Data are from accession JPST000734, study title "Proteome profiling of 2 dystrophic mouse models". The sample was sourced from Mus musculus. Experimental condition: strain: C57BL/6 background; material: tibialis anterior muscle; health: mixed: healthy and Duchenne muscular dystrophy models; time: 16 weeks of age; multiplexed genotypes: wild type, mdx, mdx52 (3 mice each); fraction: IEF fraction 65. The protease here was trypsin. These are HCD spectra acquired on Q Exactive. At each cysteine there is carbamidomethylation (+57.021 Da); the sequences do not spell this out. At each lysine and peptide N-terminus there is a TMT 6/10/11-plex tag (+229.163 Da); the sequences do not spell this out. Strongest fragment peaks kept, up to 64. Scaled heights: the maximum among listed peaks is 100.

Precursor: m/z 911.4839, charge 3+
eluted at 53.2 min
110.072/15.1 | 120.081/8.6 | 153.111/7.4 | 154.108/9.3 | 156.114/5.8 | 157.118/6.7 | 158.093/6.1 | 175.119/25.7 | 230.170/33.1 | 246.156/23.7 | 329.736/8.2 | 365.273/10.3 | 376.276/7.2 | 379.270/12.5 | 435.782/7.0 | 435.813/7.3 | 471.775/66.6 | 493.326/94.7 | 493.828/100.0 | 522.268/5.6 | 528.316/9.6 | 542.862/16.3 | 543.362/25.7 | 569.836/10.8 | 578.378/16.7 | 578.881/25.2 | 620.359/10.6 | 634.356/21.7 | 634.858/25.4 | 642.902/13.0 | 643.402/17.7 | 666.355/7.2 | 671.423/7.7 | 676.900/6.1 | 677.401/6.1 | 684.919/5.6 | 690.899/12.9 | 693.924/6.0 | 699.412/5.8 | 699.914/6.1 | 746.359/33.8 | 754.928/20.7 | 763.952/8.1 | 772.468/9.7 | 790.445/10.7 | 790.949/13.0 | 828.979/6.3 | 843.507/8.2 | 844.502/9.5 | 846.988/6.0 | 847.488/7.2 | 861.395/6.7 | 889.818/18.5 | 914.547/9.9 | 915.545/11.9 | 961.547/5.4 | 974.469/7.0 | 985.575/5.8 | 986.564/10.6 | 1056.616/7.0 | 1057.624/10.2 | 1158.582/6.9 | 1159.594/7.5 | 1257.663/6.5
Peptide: QNKDLM[Oxidation]ELQALIDSHFEAR 0.90
Molecular formula: C113[13C]8H196N30[15N]2O37S; Matched intensity: 18%; Bonds covered: 6 of 18; Protein: Troponin T, fast skeletal muscle (Tnnt3, Q9QZ47); Species: Mus musculus; Observed mass: 2731.430 Da; Order taken from the database: Q1-Q9, A10-L11, I12-D13, S14-H15, F16-E17
Peaks accounted for:
110.072/15.1 "imm H" | 120.081/8.6 "imm F" | 153.111/7.4 "?" | 154.108/9.3 "?" | 156.114/5.8 "?" | 157.118/6.7 "?" | 158.093/6.1 "y1-17" | 175.119/25.7 "y1" | 230.170/33.1 "cleaved tag" | 246.156/23.7 "y2" | 329.736/8.2 "?" | 365.273/10.3 "?" | 376.276/7.2 "?" | 379.270/12.5 "?" | 435.782/7.0 "?" | 435.813/7.3 "?" | 471.775/66.6 "?" | 493.326/94.7 "?" | 493.828/100.0 "?" | 522.268/5.6 "y4" | 528.316/9.6 "?" | 542.862/16.3 "?" | 543.362/25.7 "?" | 569.836/10.8 "?" | 578.378/16.7 "?" | 578.881/25.2 "?" | 620.359/10.6 "?" | 634.356/21.7 "?" | 634.858/25.4 "?" | 642.902/13.0 "?" | 643.402/17.7 "?" | 666.355/7.2 "?" | 671.423/7.7 "?" | 676.900/6.1 "?" | 677.401/6.1 "?" | 684.919/5.6 "?" | 690.899/12.9 "?" | 693.924/6.0 "?" | 699.412/5.8 "?" | 699.914/6.1 "?" | 746.359/33.8 "y6" | 754.928/20.7 "?" | 763.952/8.1 "?" | 772.468/9.7 "?" | 790.445/10.7 "?" | 790.949/13.0 "?" | 828.979/6.3 "?" | 843.507/8.2 "?" | 844.502/9.5 "?" | 846.988/6.0 "?" | 847.488/7.2 "?" | 861.395/6.7 "?" | 889.818/18.5 "?" | 914.547/9.9 "?" | 915.545/11.9 "?" | 961.547/5.4 "?" | 974.469/7.0 "y8" | 985.575/5.8 "?" | 986.564/10.6 "?" | 1056.616/7.0 "?" | 1057.624/10.2 "?" | 1158.582/6.9 "y10" | 1159.594/7.5 "y10 13C" | 1257.663/6.5 "?"